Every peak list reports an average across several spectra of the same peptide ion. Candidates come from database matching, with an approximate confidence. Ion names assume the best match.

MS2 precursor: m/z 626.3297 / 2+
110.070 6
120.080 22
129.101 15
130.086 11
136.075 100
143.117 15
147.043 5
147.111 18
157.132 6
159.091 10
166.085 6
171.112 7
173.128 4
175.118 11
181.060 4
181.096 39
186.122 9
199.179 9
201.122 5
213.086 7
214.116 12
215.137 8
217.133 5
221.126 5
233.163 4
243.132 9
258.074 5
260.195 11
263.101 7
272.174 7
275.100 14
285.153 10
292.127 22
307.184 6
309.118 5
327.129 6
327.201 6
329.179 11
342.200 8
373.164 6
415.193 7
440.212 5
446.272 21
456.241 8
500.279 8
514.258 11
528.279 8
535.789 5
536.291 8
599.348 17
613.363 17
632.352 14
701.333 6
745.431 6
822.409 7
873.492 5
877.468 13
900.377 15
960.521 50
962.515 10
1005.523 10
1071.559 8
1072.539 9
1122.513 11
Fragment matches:
- y1 +K, 147.111
- y2 +I, 260.195
- y3 +W, 446.272
- y4 +W, 632.352
- y5 +L, 745.431
- y6 +Q, 873.492
- y7 +S, 960.521
- b2 +YQ, 292.127
- y1-18, 129.101
- y1-17, 130.086
- y8-17, 1071.559
- y8-18^2+, 535.789
- b2-17, 275.100
- int SQL, 329.179
- int WW, 373.164
- Imm-Y, 136.075
- Imm-W, 159.091
Sequences that fit:
- YQSQLWWIK (confidence 99%)
Formula: C62H86N14O14
Monoisotopic mass: 1250.6448 Da
Bonds covered: 7 of 8
Protein match: tRNA(Ile)-lysidine synthase (tilS, P52097)
Position in protein: 303-311
Species: Escherichia coli
Order not shown by the fragments: Y1-Q2

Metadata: Sample origin: Escherichia coli. MS/MS fragmentation: HCD.